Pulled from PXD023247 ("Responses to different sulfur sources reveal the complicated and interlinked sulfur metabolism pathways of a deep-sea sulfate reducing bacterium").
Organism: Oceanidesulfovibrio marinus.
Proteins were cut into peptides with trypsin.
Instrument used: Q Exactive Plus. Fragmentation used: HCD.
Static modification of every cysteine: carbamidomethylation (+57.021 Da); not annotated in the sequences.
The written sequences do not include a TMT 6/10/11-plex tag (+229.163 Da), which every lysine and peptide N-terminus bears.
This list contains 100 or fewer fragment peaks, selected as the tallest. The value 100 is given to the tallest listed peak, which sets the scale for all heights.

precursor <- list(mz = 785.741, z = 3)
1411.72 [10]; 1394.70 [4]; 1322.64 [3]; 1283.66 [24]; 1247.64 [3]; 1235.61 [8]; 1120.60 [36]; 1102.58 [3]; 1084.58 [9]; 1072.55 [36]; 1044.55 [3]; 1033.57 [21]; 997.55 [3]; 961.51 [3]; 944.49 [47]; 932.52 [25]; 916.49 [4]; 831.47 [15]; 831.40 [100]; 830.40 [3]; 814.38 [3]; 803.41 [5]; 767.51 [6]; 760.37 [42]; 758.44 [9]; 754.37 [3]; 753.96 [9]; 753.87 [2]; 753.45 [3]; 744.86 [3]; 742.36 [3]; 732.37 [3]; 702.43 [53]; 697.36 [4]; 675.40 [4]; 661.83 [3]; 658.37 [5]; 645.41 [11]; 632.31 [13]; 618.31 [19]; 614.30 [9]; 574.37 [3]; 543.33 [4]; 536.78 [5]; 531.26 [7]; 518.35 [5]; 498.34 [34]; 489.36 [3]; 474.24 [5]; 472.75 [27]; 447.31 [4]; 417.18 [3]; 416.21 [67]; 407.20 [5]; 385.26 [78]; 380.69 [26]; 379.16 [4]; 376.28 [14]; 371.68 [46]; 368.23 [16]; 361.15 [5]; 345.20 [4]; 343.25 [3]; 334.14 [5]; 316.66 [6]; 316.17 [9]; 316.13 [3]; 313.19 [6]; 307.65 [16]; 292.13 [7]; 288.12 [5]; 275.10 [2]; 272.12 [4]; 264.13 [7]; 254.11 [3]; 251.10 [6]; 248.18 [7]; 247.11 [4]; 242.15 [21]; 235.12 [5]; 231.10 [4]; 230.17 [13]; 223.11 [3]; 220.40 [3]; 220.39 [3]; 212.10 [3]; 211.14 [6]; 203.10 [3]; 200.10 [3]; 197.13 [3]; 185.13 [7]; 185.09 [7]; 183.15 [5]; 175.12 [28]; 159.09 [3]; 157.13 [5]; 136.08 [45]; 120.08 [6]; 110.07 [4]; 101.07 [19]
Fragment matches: 175.12 [y1 +R], 385.26 [y3 +PL], 498.34 [y4 +L], 645.41 [y5 +F], 702.43 [y6 +G], 831.47 [y7 +E], 932.52 [y8 +T], 1033.57 [y9 +T], 1120.60 [y10 +S], 1283.66 [y11 +Y], 1411.72 [y12 +Q], 345.20 [b1 +D], 474.24 [b2 +E], 531.26 [b3 +G], 632.31 [b4 +T], 760.37 [b5 +Q], 831.40 [b6 +A], 944.49 [b7 +L], 1072.55 [b8 +Q], 1235.61 [b9 +Y], 1322.64 [b10 +S], 368.23 [y3-NH3], 1102.58 [y10-H2O], 1394.70 [y12-NH3], 697.36 [y12-H2O++], 614.30 [b4-H2O], 742.36 [b5-H2O], 814.38 [b6-NH3], 732.37 [a5], 803.41 [a6], 916.49 [a7], 1044.55 [a8], 157.13 [internal AL-CO], 183.15 [internal LP-CO], 185.09 [internal TT-H2O], 185.13 [internal AL], 200.10 [internal QA], 203.10 [internal TT], 211.14 [internal LP], 223.11 [internal YS-CO], 231.10 [internal TE], 242.15 [internal LQ], 251.10 [internal YS], 264.13 [internal QY-CO], 288.12 [internal EGT], 292.13 [internal QY], 313.19 [internal QAL], 316.13 [internal EGF-H2O], 334.14 [internal EGF], 361.15 [internal QYS-H2O], 379.16 [internal QYS], 101.07 [imm. Q], 120.08 [imm. F], 136.08 [imm. Y], 230.17 [intact tag]
Matches:
#1 DEGTQALQYSTTEGFLPLR	99%
Mods: only the fixed ones; Chemical formula: C101[13C]4H164N25[15N]O35; Measured neutral mass: 2354.201 Da; Residues whose order the peaks leave open: P17-L18